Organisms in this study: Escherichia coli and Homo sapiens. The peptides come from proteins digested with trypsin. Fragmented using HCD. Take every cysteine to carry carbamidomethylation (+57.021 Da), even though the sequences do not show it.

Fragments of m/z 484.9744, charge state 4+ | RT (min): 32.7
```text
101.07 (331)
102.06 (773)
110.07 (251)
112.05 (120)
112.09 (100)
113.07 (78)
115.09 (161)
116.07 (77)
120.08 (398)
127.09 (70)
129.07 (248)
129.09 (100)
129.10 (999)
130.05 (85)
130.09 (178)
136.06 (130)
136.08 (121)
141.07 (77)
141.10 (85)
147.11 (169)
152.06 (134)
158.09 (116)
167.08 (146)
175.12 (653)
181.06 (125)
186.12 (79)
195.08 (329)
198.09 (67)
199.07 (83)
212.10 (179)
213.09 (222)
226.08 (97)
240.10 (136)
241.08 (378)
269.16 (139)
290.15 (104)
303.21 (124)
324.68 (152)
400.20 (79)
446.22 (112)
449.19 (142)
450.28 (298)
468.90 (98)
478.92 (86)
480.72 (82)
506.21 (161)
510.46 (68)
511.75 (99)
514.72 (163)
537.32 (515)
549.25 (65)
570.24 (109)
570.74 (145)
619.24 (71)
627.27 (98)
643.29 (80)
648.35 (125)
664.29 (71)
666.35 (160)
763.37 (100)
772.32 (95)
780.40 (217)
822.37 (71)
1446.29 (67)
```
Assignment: QEEERQDGGQNESFKR
Match confidence: 90%
Formula: C77H121N27O32
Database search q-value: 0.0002
Protein: Probable ATP-dependent RNA helicase DDX46 (DDX46, Q7L014)
Taxon: Homo sapiens
Order taken from the database: Q1-D7, G8-Q10
Fragment ions:
175.12 y1
303.21 y2
450.28 y3
537.32 y4
269.16 y4²⁺
666.35 y5
780.40 y6
511.75 y9²⁺
158.09 y1-NH3
648.35 y5-H2O
324.68 y5-H2O²⁺
763.37 y6-NH3
446.22 y7-NH3²⁺
240.10 b2-H2O
241.08 b2-NH3
449.19 b7-H2O²⁺
506.21 b9-H2O²⁺
570.24 b10-H2O²⁺
570.74 b10-NH3²⁺
627.27 b11-H2O²⁺
101.07 a1
480.72 precursor-NH3⁴⁺
102.06 imm(E)
112.09 imm(R-NH3)
120.08 imm(F)